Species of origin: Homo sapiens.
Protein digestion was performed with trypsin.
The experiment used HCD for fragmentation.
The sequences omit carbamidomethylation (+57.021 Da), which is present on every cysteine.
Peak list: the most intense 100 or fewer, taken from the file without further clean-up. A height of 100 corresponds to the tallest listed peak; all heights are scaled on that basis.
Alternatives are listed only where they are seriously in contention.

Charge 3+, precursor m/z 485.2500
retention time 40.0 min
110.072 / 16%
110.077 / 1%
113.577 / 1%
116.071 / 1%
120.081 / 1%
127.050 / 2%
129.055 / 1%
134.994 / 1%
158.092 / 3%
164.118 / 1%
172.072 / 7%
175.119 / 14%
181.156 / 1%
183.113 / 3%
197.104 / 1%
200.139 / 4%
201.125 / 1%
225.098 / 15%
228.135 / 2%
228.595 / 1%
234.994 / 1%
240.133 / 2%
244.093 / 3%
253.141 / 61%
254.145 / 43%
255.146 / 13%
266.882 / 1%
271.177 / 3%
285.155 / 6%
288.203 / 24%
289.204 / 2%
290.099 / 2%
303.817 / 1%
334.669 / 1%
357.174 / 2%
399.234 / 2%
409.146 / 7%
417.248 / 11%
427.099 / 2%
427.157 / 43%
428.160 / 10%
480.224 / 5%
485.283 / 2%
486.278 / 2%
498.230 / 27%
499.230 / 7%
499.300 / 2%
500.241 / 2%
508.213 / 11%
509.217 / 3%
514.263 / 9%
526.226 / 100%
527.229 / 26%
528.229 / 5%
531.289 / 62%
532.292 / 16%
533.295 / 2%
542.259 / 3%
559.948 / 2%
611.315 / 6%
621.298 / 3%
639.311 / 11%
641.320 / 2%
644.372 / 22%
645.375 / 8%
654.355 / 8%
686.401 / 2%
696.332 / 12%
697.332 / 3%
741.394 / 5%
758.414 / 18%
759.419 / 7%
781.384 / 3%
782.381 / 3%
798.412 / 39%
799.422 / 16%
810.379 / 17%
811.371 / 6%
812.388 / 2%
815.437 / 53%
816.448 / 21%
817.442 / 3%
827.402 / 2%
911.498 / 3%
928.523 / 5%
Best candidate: HSSDVLGNLNELR (99%)
Modified residues: none
Molecular formula: C60H100N20O22
Calculated monoisotopic mass: 1452.7321 Da
Precursor mass error: -2.7 ppm
Share of listed intensity explained: 76%
Bond coverage: 10 of 12
From protein: B-cell CLL/lymphoma 6 member B protein (BCL6B, Q8N143)
Position in protein: 20-32
Organism: Homo sapiens
Observed mass: 1452.728 Da
Fragment ions:
110.072 → Imm-H
158.092 → y1-NH3
172.072 → internal GN
175.119 → y1
197.104 → a2
200.139 → internal NL-CO
225.098 → b2
228.135 → internal NL
244.093 → internal NE
271.177 → y2-NH3
285.155 → internal LGN
288.203 → y2
289.204 → y2 iso1
290.099 → internal SSD
357.174 → internal LNE
399.234 → y3-H2O
409.146 → b4-H2O
417.248 → y3
427.157 → b4
428.160 → b4 iso1
498.230 → a5
499.230 → a5 iso1
508.213 → b5-H2O
509.217 → b5-H2O iso1
514.263 → y4-NH3
526.226 → b5
527.229 → b5 iso1
528.229 → b5 iso2
531.289 → y4
532.292 → y4 iso1
533.295 → y4 iso2
611.315 → a6
621.298 → b6-H2O
639.311 → b6
644.372 → y5
645.375 → y5 iso1
696.332 → b7
697.332 → b7 iso1
741.394 → y6-NH3
758.414 → y6
759.419 → y6 iso1
782.381 → a8
798.412 → y7-NH3
799.422 → y7-NH3 iso1
810.379 → b8
815.437 → y7
911.498 → y8-NH3
928.523 → y8